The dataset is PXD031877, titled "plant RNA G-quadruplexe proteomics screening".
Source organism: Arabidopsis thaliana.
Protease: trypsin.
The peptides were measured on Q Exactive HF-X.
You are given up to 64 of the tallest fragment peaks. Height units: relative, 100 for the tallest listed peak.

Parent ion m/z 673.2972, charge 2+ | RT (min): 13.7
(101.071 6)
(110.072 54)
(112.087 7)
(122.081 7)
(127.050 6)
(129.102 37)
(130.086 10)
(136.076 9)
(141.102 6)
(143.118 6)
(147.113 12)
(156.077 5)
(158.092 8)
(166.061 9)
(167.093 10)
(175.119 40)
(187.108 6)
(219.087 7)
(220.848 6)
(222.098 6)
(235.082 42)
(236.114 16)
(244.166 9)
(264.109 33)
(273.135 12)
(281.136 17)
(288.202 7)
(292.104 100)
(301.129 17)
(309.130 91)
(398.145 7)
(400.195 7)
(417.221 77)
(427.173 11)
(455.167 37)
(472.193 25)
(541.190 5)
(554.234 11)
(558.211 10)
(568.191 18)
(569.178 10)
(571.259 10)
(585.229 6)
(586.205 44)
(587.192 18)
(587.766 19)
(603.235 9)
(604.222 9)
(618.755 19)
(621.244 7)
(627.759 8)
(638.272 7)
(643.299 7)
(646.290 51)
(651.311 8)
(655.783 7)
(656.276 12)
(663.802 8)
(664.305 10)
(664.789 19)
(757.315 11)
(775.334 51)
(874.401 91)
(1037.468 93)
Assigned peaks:
292.104 b2-NH3
1037.468 y10
309.130 b2
874.401 y9
417.221 y4
110.072 Imm-H
775.334 y8
646.290 y7
175.119 y1
455.167 b3-NH3
472.193 b3
587.766 y11²⁺
664.789 prec-NH3²⁺
301.129 HY internal
281.136 a2
273.135 HY-CO internal
554.234 b4-NH3
571.259 b4
136.076 Imm-Y
158.092 y1-NH3
400.195 y4-NH3
112.087 Imm-R-NH3
Putative IDs:
* (cam)-NHYVEGGDAGNR, probability 0.80